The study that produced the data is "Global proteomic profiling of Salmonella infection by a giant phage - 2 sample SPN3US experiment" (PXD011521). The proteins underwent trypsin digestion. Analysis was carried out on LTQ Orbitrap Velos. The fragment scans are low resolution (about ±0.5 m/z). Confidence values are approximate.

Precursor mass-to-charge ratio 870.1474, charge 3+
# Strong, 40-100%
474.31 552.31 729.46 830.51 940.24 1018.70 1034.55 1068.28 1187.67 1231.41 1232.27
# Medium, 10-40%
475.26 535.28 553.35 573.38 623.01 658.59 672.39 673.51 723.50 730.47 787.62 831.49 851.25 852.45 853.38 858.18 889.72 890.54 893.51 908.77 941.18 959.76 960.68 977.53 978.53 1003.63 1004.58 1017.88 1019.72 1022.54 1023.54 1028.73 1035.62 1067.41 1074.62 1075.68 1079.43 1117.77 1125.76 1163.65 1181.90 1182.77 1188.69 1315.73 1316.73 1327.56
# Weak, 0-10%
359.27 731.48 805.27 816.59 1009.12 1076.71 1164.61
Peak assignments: 359.27 (y3); 474.31 (y4); 475.26 (y4 isotope); 535.28 (b6-NH3); 552.31 (b6); 553.35 (b6 isotope); 573.38 (y5); 623.01 (b13++); 658.59 (b14++); 672.39 (y6); 729.46 (y7); 730.47 (y7 isotope); 787.62 (b16++); 830.51 (y8); 831.49 (y8 isotope); 889.72 (b18++); 940.24 (b19++); 977.53 (y9); 978.53 (y9 isotope); 1003.63 (b10); 1009.12 (b21-H2O++); 1028.73 (y20++); 1034.55 (y10); 1035.62 (y10 isotope); 1074.62 (b11); 1075.68 (b11 isotope); 1117.77 (y22-H2O++); 1163.65 (y11); 1164.61 (y11 isotope); 1181.90 (b24++); 1187.67 (b12); 1188.69 (b12 isotope); 1231.41 (b25++); 1315.73 (b14); 1316.73 (b14 isotope)
What it could be:
1. LGANPVPLQLAIGAEEGFTGVVDLVK isolated at M+1 [fairly confident]
Mods: none | Calculated monoisotopic mass: 2606.4320 Da | Explained intensity: 64% | Order not fixed by the main ion series: L1-V6, P7-L10